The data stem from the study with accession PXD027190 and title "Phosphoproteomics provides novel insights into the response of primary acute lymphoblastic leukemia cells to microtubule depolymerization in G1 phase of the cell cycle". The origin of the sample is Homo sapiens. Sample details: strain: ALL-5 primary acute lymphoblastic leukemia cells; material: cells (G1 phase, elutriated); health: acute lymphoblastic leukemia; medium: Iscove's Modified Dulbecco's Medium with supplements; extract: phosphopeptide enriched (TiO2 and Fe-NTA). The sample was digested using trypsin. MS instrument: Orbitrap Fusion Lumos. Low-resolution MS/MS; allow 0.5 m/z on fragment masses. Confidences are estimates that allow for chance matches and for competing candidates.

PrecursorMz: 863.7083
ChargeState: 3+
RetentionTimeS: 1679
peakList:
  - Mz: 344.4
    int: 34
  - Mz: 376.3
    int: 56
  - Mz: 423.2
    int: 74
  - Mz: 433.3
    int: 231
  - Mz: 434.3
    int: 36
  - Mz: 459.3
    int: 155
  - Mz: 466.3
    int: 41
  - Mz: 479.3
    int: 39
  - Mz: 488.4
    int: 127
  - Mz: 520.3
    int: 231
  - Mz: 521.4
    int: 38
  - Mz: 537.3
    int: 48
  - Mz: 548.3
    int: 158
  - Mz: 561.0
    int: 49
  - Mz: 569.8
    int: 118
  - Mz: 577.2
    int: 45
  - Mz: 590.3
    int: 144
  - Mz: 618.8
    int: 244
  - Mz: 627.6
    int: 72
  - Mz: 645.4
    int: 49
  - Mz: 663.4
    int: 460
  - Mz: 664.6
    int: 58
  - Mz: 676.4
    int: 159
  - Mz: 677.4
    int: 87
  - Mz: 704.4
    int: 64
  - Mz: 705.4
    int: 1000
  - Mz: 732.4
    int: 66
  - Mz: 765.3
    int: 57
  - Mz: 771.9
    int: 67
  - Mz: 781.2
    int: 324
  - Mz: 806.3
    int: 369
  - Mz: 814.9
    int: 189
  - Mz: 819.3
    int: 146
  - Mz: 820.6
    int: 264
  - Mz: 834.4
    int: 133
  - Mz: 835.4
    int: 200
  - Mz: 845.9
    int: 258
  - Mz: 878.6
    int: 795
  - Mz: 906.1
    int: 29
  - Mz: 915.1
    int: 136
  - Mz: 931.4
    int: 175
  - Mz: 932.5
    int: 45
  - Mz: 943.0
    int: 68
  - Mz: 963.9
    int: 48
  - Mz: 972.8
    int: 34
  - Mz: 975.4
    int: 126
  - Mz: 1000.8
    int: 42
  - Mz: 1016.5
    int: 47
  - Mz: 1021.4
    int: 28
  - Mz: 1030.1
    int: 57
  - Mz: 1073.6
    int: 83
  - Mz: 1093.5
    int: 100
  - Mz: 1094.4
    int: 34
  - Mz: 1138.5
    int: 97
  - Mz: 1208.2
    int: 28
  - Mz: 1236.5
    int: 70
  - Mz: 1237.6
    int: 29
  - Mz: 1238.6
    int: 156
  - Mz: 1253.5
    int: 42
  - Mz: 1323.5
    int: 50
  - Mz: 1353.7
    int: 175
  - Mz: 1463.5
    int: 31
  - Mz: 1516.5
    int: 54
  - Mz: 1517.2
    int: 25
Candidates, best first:
* [+229.1629]-NDMDEPPPLDYGS[+79.9663]GEDDGK[+229.1629] 99%
Modifications: a TMT 6/10/11-plex tag on the N-terminus, phosphorylation on S13 and a TMT 6/10/11-plex tag on K19; Formula: C100[13C]8H164N23[15N]2O44PS; Calculated mass: 2588.1031 Da; Precursor error: -0.0 ppm; Intensity explained: 72%; Bond coverage: 13 of 18; From protein: Chromodomain-helicase-DNA-binding protein 3 (CHD3, Q12873); Observed mass: 2588.103 Da
Peaks accounted for:
705.4 → b4
878.6 → y14^2+
663.4 → y4
806.3 → a5
781.2 → y13-H3PO4^2+ or y12^2+
618.8 → y9^2+
433.3 → y2
1353.7 → b10
931.4 → b6
676.4 → y10^2+
548.3 → y3
1238.6 → b9
459.3 → b2
590.3 → b3
915.1 → b15-H3PO4^2+
834.4 → b5
488.4 → y8-H3PO4^2+
975.4 → y8-H3PO4
569.8 → y9-H3PO4^2+
1073.6 → y8
627.6 → y10-H3PO4^2+
1236.5 → y9
943.0 → y15^2+
732.4 → y12-H3PO4^2+
664.6 → y4 isotope
1030.1 → b17-H3PO4^2+
376.3 → y1
645.4 → y4-H2O
537.3 → y8^2+
963.9 → b15^2+
1016.5 → y7
932.5 → b6 isotope
1253.5 → y10-H3PO4
434.3 → y2 isotope
1237.6 → y9 isotope
1021.4 → b16^2+